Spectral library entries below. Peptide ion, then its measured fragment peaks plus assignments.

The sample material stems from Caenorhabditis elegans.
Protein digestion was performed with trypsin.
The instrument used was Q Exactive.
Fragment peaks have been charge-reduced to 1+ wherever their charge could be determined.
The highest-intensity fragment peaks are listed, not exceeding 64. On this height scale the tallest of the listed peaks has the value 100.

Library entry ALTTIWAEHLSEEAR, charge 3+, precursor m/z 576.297
145.061 27
147.113 7
157.133 81 a2
159.078 5
159.091 17 imm W
159.110 5
181.097 16
183.113 8
185.092 12
185.129 27 b2
187.145 16
197.128 4
203.104 4
228.134 20
229.117 6
235.144 16
239.094 9
241.082 9
245.076 6
246.156 31 y2
256.092 8
258.145 26
259.091 32
298.176 8
299.063 8
330.127 6 internal EEA
355.070 64
355.163 8
365.220 6
373.171 17
445.218 9
463.743 7
473.248 16
476.724 9 y8-H2O++
486.255 21
502.296 6
511.324 40
557.255 4
588.348 10
591.270 43 y5
622.307 4
642.301 8
659.322 21
686.305 6
704.359 27 y6
729.427 26
763.874 6
797.333 8
800.460 21
815.347 6
841.419 28 y7
889.433 10
926.475 12
970.456 18 y8
1041.494 59 y9
1103.456 4
1126.596 4
1151.570 100
1210.557 11 y10-NH3
1227.574 76 y10
1228.562 9
1340.659 28 y11
1542.764 14 y13
1613.783 23
Confidence: 0.99

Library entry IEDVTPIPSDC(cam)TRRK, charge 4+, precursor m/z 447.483
147.113 4 y1
149.023 59
149.044 5
151.041 2
152.056 3
159.091 6
167.034 10
167.055 5
169.052 1
170.059 2
175.118 3
177.102 2
183.113 2 internal VT-H2O
183.149 7 internal PI-CO
201.123 2 internal VT
211.144 2 internal PI
215.139 3 a2
223.063 3
225.042 3
235.107 3
243.133 3 b2
245.077 1 internal ED
251.150 1
270.635 4
298.140 2 internal DVT-H2O
314.172 1
316.151 2 internal DVT
340.186 1
341.016 2
343.016 7
358.162 5 b3
359.027 23
361.026 72
415.242 1
427.180 4
429.086 1
431.086 9
441.192 4
451.715 1
455.211 2
457.229 2 b4
501.251 7 y8-H2O++
533.312 2
540.266 11 b5-H2O
558.271 7 b5
592.297 6
615.323 2 y10++
637.317 3 b6-H2O
655.327 7 b6
667.340 1
703.368 3 y5-NH3
707.327 5
707.342 1
720.393 20 y5
818.392 3 y6-NH3
835.418 22 y6
873.396 5
891.410 25
905.424 1 y7-NH3
922.451 13 y7
932.436 2
1002.484 9 y8-NH3
1019.504 100 y8
1093.613 6
Confidence: 0.99

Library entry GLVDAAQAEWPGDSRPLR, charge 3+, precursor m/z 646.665
143.117 30 a2
152.057 15
159.112 21
171.112 22 b2
173.128 11
175.118 14 y1
235.143 7
244.166 7
248.633 7
267.146 8
322.680 8
324.790 9
441.877 7
447.501 7
449.249 15 y8++
465.369 7
503.253 7
542.285 10 y9++
557.186 57
560.274 100
628.390 28 y5
636.841 8
642.327 41 y11++
642.813 8
659.348 12
662.328 9
742.375 18
788.102 9
978.540 49
993.868 8
1105.535 9
1364.412 9
1411.708 24 y12
1553.790 27 y14
1668.806 80 y15
1767.004 9
Confidence: 0.99